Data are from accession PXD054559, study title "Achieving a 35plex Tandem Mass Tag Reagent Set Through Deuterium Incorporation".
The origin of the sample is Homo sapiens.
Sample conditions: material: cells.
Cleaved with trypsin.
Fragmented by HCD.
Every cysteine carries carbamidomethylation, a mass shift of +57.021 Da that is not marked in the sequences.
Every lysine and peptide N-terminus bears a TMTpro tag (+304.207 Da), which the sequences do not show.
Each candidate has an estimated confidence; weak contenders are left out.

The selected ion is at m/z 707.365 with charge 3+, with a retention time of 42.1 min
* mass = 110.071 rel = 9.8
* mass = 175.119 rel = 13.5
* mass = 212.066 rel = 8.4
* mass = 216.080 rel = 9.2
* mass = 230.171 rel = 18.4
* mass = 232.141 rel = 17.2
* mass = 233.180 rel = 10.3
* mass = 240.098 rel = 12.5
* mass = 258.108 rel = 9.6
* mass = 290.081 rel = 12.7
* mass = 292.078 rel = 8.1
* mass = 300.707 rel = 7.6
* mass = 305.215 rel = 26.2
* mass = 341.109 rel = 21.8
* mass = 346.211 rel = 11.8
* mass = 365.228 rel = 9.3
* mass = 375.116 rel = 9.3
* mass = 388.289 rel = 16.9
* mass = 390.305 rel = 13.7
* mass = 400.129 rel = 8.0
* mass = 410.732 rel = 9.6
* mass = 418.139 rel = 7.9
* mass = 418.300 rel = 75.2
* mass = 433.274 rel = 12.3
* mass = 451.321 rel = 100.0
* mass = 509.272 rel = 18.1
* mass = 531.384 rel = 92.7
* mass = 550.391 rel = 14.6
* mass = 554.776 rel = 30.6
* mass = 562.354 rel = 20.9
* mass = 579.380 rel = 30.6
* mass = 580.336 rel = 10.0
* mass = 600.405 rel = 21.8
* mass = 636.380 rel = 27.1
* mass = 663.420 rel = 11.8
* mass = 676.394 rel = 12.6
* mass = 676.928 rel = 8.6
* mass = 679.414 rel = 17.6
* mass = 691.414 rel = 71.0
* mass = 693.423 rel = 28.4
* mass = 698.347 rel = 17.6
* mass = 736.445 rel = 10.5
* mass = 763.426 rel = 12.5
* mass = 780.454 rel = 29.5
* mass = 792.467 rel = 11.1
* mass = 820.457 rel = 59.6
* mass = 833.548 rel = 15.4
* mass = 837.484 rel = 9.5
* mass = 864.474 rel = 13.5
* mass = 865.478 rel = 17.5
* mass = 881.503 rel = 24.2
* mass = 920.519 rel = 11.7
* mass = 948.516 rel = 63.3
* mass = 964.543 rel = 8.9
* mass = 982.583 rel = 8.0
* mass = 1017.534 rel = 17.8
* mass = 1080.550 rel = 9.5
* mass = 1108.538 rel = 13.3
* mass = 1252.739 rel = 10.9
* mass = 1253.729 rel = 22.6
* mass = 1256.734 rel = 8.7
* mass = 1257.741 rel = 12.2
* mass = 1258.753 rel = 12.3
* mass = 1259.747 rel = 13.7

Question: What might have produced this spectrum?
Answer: ILCEQCMTSNQK (prob. 0.99)

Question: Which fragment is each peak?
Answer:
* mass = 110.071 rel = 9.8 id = unknown
* mass = 175.119 rel = 13.5 id = unknown
* mass = 212.066 rel = 8.4 id = unknown
* mass = 216.080 rel = 9.2 id = unknown
* mass = 230.171 rel = 18.4 id = unknown
* mass = 232.141 rel = 17.2 id = unknown
* mass = 233.180 rel = 10.3 id = unknown
* mass = 240.098 rel = 12.5 id = int EQ-H2O
* mass = 258.108 rel = 9.6 id = int EQ
* mass = 290.081 rel = 12.7 id = int CE
* mass = 292.078 rel = 8.1 id = int CM
* mass = 300.707 rel = 7.6 id = unknown
* mass = 305.215 rel = 26.2 id = whole tag
* mass = 341.109 rel = 21.8 id = unknown
* mass = 346.211 rel = 11.8 id = unknown
* mass = 365.228 rel = 9.3 id = unknown
* mass = 375.116 rel = 9.3 id = unknown
* mass = 388.289 rel = 16.9 id = unknown
* mass = 390.305 rel = 13.7 id = a(1)+
* mass = 400.129 rel = 8.0 id = int CEQ-H2O
* mass = 410.732 rel = 9.6 id = unknown
* mass = 418.139 rel = 7.9 id = int CEQ
* mass = 418.300 rel = 75.2 id = b(1)+
* mass = 433.274 rel = 12.3 id = unknown
* mass = 451.321 rel = 100.0 id = y(1)+
* mass = 509.272 rel = 18.1 id = unknown
* mass = 531.384 rel = 92.7 id = b(2)+
* mass = 550.391 rel = 14.6 id = unknown
* mass = 554.776 rel = 30.6 id = unknown
* mass = 562.354 rel = 20.9 id = y(2)-NH3+
* mass = 579.380 rel = 30.6 id = y(2)+
* mass = 580.336 rel = 10.0 id = unknown
* mass = 600.405 rel = 21.8 id = unknown
* mass = 636.380 rel = 27.1 id = unknown
* mass = 663.420 rel = 11.8 id = a(3)+
* mass = 676.394 rel = 12.6 id = y(3)-NH3+
* mass = 676.928 rel = 8.6 id = unknown
* mass = 679.414 rel = 17.6 id = unknown
* mass = 691.414 rel = 71.0 id = b(3)+
* mass = 693.423 rel = 28.4 id = y(3)+
* mass = 698.347 rel = 17.6 id = unknown
* mass = 736.445 rel = 10.5 id = unknown
* mass = 763.426 rel = 12.5 id = y(4)-NH3+
* mass = 780.454 rel = 29.5 id = y(4)+
* mass = 792.467 rel = 11.1 id = a(4)+
* mass = 820.457 rel = 59.6 id = b(4)+
* mass = 833.548 rel = 15.4 id = unknown
* mass = 837.484 rel = 9.5 id = unknown
* mass = 864.474 rel = 13.5 id = y(5)-NH3+
* mass = 865.478 rel = 17.5 id = unknown
* mass = 881.503 rel = 24.2 id = y(5)+
* mass = 920.519 rel = 11.7 id = a(5)+
* mass = 948.516 rel = 63.3 id = b(5)+
* mass = 964.543 rel = 8.9 id = unknown
* mass = 982.583 rel = 8.0 id = unknown
* mass = 1017.534 rel = 17.8 id = unknown
* mass = 1080.550 rel = 9.5 id = a(6)+
* mass = 1108.538 rel = 13.3 id = b(6)+
* mass = 1252.739 rel = 10.9 id = unknown
* mass = 1253.729 rel = 22.6 id = unknown
* mass = 1256.734 rel = 8.7 id = unknown
* mass = 1257.741 rel = 12.2 id = unknown
* mass = 1258.753 rel = 12.3 id = unknown
* mass = 1259.747 rel = 13.7 id = unknown